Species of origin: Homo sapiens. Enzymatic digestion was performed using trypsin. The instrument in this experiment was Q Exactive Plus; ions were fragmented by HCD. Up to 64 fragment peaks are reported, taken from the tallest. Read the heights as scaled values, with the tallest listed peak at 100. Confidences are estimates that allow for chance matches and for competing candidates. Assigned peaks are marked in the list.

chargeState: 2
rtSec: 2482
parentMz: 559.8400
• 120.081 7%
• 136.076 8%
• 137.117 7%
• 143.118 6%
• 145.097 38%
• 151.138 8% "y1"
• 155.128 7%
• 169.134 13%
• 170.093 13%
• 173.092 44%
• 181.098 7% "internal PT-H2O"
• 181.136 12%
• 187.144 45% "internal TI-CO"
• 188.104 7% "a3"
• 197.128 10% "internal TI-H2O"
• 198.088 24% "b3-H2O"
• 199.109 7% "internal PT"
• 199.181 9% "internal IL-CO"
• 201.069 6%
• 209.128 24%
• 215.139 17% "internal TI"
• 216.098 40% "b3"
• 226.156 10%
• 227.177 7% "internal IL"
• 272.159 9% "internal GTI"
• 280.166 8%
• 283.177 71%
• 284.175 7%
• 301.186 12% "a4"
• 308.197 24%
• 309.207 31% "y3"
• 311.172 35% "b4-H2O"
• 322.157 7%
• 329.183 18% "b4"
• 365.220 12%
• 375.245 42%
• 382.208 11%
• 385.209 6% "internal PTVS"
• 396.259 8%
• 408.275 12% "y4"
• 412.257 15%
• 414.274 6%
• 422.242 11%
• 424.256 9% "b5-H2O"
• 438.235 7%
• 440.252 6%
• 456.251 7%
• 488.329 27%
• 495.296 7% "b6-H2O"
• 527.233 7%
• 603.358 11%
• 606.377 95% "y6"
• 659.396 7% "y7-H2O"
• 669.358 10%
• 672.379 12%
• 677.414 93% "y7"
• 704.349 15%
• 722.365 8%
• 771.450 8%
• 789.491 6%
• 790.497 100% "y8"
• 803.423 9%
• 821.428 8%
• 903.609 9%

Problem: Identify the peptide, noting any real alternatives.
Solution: GGTILAPTVSAK(+4)
How sure: 99%

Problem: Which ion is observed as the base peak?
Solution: mz=790.497; ion=y8; description=the last 8 residues (LAPTVSAK), charge 1+

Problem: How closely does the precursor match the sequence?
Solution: The mass error is +0.9 ppm, as the calculated m/z is 559.8395.